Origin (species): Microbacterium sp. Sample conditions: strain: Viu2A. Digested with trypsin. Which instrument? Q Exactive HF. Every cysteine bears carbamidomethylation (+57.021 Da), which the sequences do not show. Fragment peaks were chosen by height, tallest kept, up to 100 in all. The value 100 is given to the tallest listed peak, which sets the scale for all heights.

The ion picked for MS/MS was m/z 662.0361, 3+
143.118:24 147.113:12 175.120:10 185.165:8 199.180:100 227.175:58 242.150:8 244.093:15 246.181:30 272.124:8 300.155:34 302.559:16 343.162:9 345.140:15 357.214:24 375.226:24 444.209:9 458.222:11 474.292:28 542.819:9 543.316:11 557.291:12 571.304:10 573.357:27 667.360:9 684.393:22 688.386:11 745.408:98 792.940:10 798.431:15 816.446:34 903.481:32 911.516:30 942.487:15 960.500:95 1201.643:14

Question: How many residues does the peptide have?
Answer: The peptide is 20 residues long.

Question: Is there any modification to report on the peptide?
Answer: None to report.

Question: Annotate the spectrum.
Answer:
| m/z | ion |
|---|---|
| 147.11 | y1 |
| 246.18 | y2 |
| 375.23 | y3 |
| 474.29 | y4 |
| 573.36 | y5 |
| 688.39 | y6 |
| 745.41 | y7 |
| 816.45 | y8 |
| 903.48 | y9 |
| 960.50 | y10 |
| 1201.64 | y13 |
| 227.18 | b2 |
| 684.39 | b6 |
| 911.52 | b9 |
| 357.21 | y3-H2O |
| 798.43 | y8-H2O |
| 942.49 | y10-H2O |
| 557.29 | y12-NH3^2 |
| 667.36 | b6-NH3 |
| 199.18 | a2 |
| 242.15 | internal AGL |
| 244.09 | internal NE |
| 272.12 | internal GDV |
| 300.16 | internal EVA |
| 343.16 | internal NEV |
| 345.14 | internal TNE |
| 444.21 | internal TNEV |
| 458.22 | internal LTNE |

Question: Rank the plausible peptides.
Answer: LILTNEVAGLGSAGDVVEVK (prob. 99%)

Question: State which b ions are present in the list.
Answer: b2, b6 and b9.

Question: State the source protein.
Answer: 50S ribosomal protein L9 (rplI, A0ACD4B6M7, Microbacterium maritypicum), residues 4 to 23.

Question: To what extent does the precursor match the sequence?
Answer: The theoretical m/z is 662.0369, which gives an error of -1.2 ppm.

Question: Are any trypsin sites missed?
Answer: No missed sites.